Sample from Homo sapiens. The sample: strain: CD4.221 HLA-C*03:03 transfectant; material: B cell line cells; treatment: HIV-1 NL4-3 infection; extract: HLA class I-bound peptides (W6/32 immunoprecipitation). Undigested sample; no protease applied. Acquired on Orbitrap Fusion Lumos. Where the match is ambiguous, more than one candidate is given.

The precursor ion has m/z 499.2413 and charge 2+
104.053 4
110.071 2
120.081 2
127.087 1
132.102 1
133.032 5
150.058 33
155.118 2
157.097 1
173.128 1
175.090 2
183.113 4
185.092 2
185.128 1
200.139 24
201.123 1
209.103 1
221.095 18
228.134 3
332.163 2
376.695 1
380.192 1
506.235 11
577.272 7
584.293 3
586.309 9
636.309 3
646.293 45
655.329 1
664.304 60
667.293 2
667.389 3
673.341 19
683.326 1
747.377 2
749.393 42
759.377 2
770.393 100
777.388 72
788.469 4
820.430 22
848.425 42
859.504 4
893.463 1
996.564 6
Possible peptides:
#1 RAYDASLAM (0.99)
Modified residues: none
Chemical formula: C42H68N12O14S
Intensity explained: 64%
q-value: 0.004
From protein: Translation initiation factor eIF2B subunit gamma (EIF2B3, Q9NR50)
Position in protein: 122-130
Protein's organism: Homo sapiens
Peak assignments:
b7	777.388
b6	664.304
b6-H2O	646.293
a7	749.393
b8	848.425
y1	150.058
a8	820.430
y2	221.095
b4	506.235
b5	577.272
internal SL-H2O	183.113
M immonium	104.053
a6	636.309
b7-H2O	759.377
b7-H2O++	380.192
internal LA	185.128
internal SL	201.123
internal SL-CO	173.128